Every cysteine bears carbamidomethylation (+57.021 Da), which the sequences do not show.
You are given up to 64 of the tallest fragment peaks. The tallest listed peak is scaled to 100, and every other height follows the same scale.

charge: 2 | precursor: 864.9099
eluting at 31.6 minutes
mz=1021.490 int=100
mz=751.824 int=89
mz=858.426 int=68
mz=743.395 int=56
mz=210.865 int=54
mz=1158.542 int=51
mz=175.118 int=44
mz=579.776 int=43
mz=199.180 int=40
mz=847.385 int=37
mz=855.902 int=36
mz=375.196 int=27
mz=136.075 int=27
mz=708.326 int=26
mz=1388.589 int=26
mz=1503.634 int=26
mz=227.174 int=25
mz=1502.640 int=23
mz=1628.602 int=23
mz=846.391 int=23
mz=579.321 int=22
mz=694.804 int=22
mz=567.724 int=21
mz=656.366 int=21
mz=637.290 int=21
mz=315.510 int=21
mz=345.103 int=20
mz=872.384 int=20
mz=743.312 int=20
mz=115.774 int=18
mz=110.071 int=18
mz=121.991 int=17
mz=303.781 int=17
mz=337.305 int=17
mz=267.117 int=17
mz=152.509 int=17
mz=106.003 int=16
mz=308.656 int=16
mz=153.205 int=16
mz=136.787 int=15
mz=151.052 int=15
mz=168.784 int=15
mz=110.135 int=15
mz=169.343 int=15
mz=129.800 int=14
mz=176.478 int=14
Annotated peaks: 110.071 -> imm(H); 136.075 -> imm(Y); 175.118 -> y1; 199.180 -> a2; 227.174 -> b2; 345.103 -> int NDD; 375.196 -> y3; 579.776 -> y10++; 637.290 -> y11++; 656.366 -> y6; 694.804 -> y12++; 708.326 -> b6; 743.312 -> y13-NH3++; 743.395 -> y7; 751.824 -> y13++; 855.902 -> precursor-H2O++; 858.426 -> y8; 1021.490 -> y9; 1158.542 -> y10; 1388.589 -> y12; 1502.640 -> y13; 1503.634 -> y13 13C
Matches:
1) LINDDHYDSPAIAER, secure
PTMs: none
Calculated mass: 1727.8115 Da
Precursor error: -3.6 ppm
Bond coverage: 10 of 14
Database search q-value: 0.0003
Precursor neutral mass: 1727.805 Da

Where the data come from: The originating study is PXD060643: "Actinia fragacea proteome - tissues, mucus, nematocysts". The biological source of the sample is Actinia fragacea. Digestion: trypsin. The fragmentation method was HCD, and the measurements were made on Q Exactive HF.